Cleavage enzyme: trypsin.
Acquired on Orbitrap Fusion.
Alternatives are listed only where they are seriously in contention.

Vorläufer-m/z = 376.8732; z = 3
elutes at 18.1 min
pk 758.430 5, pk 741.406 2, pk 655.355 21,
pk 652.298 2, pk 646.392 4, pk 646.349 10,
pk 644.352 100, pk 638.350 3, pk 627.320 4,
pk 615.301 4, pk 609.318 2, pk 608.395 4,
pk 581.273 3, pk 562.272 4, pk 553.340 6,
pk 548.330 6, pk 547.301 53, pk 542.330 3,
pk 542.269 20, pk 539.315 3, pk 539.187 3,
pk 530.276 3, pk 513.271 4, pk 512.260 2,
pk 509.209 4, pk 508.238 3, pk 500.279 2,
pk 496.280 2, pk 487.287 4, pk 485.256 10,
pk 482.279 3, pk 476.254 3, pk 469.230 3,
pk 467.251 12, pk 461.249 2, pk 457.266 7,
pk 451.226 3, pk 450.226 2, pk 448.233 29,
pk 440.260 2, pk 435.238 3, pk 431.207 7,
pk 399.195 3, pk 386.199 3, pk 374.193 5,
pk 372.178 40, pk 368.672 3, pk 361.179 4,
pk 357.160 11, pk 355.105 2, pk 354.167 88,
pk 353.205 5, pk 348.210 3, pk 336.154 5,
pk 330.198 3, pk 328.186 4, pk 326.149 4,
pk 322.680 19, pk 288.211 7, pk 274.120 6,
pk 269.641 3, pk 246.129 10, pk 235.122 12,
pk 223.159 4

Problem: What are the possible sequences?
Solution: HPHIPVC(+57.02)IR
Estimated probability: 0.99

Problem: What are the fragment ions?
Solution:
mz,ion
235.122,b2
246.129,internal C(+57.02)I-CO
274.120,internal C(+57.02)I
322.680,y5²⁺
354.167,b3-H2O
357.160,internal PVC(+57.02)
372.178,b3
431.207,y3-NH3
448.233,y3
457.266,a4
467.251,b4-H2O
485.256,b4
496.280,y8²⁺
530.276,y4-NH3
547.301,y4
627.320,y5-NH3
644.352,y5

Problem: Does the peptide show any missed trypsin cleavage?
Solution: There are none.